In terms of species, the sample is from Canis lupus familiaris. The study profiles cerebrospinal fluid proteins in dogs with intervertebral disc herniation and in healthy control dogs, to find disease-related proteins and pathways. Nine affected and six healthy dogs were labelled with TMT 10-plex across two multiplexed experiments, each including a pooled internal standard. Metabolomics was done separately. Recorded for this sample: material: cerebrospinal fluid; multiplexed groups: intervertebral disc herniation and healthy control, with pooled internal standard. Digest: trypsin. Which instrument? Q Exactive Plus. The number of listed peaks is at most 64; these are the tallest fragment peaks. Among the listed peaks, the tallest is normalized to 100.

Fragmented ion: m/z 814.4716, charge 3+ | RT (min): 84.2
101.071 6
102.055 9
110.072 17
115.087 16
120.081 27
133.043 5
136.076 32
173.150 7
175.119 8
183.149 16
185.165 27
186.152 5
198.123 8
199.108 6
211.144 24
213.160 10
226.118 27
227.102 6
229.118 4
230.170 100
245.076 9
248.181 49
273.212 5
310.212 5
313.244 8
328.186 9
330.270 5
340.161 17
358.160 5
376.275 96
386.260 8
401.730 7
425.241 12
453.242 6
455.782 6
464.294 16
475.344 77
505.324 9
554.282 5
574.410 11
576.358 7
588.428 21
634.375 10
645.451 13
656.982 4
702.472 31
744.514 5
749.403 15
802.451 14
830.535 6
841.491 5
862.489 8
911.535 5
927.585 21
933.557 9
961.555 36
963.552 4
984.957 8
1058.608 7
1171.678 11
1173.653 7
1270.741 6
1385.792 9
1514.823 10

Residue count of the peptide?
Length: 17 residues.

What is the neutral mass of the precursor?
Applying (m/z − 1.00728) × 3 yields 2440.393 Da.

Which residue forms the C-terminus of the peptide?
Lysine, written K.

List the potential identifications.
VLDEFK[+229.1629]PLVDEPQNLVK[+229.1629]
ID confidence: secure

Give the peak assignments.
intact tag = 230.170, y(1) = 376.275, y(2) = 475.344, b(6) = 961.555, y(4) = 702.472, imm. F = 120.081, a(2) = 185.165, internal-PQ = 226.118, internal-PL = 211.144, y(3) = 588.428, y(6) = 927.585, internal-PQN = 340.161, internal-PL-CO = 183.149, y(6)^2 = 464.294, b(11)-NH3^2 = 749.403, internal-PLVD = 425.241, b(11) = 1514.823, b(2) = 213.160, internal-EFK[+229.1629] = 634.375, imm. E = 102.055, b(3) = 328.186, b(10) = 1385.792, a(6) = 933.557, internal-DE = 245.076, internal-PQ-CO = 198.123, b(7) = 1058.608, imm. Q = 101.071, y(5) = 830.535, internal-EP-CO = 199.108, y(6)-NH3^2 = 455.782, internal-EP = 227.102, internal-PQNL = 453.242, internal-PLVDE = 554.282, internal-LDE = 358.160, internal-PLV = 310.212, internal-LD = 229.118